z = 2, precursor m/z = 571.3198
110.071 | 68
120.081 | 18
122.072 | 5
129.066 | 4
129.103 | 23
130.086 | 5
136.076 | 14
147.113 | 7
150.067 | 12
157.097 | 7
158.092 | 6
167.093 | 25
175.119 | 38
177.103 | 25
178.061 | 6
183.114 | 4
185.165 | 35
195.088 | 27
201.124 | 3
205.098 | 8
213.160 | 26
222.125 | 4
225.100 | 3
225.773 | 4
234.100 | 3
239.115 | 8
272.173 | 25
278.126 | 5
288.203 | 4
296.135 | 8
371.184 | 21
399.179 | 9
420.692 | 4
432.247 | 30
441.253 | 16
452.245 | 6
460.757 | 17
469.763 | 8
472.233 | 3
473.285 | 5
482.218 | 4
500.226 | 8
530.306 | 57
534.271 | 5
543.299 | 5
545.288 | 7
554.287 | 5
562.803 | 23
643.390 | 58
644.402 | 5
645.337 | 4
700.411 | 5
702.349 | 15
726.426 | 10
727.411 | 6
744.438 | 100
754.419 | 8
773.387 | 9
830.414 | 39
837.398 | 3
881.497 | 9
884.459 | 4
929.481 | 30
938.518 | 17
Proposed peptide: LVVGAGN(deam)GAVQR (near certain)
Modified residues: deamidation on N7 | Elemental formula: C48H84N16O16 | Monoisotopic mass: 1140.6251 Da | Precursor error: -0.1 ppm | Backbone bonds with an ion: 8 of 11 | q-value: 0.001
Matched peaks:
158.092,y1-NH3
175.119,y1
185.165,a2
213.160,b2
473.285,y4
530.306,y5
562.803,prec-NH3^2
645.337,y6
702.349,y7
773.387,y8
830.414,y9
929.481,y10

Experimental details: The sample was digested using trypsin. Ions fragmented via HCD.